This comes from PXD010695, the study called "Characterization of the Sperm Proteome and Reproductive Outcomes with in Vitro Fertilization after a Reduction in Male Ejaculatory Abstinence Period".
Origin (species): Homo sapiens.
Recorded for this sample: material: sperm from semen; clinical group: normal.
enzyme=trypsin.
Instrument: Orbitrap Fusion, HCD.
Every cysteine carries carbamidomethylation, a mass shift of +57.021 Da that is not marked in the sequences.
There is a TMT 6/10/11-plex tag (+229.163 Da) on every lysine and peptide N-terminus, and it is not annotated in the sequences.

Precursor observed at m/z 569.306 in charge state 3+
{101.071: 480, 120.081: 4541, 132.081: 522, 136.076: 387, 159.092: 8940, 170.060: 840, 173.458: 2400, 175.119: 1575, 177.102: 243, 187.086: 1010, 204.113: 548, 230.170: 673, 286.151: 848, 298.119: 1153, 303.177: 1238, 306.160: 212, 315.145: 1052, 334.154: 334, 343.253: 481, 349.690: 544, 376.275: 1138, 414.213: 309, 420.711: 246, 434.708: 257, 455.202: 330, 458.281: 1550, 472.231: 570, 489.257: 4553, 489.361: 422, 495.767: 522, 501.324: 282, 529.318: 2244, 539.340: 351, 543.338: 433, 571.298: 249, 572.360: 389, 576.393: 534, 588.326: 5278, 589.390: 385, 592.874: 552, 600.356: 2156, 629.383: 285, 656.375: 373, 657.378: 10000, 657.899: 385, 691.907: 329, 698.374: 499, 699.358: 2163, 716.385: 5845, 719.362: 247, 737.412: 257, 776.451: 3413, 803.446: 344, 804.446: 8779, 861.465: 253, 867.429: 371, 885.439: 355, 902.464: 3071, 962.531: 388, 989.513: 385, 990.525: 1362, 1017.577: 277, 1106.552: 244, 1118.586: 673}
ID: LDAAGFWQVWQR - 99%
Formula: C78[13C]4H117N20[15N]O19
Calculated monoisotopic mass: 1704.8939 Da
Cleavages seen: 11 of 11
Source protein: Secretagogin (SCGN, O76038)
Protein positions: 12-23
Species: Homo sapiens
Order not shown by the fragments: none
Ion assignments: Q immonium at 101.071 | F immonium at 120.081 | W immonium at 159.092 | y1 at 175.119 | intact tag at 230.170 | y2-NH3 at 286.151 | y2 at 303.177 | int(FW-CO) at 306.160 | int(WQ) at 315.145 | int(FW) at 334.154 | b1 at 343.253 | int(WQV) at 414.213 | b2 at 458.281 | y3-NH3 at 472.231 | y3 at 489.257 | a3 at 501.324 | b3 at 529.318 | y4-NH3 at 571.298 | a4 at 572.360 | y4 at 588.326 | b4 at 600.356 | a5 at 629.383 | b5 at 657.378 | y5-NH3 at 699.358 | y5 at 716.385 | a6 at 776.451 | b6 at 804.446 | y6-NH3 at 885.439 | y6 at 902.464 | a7 at 962.531 | b7 at 990.525 | y8 at 1106.552 | b8 at 1118.586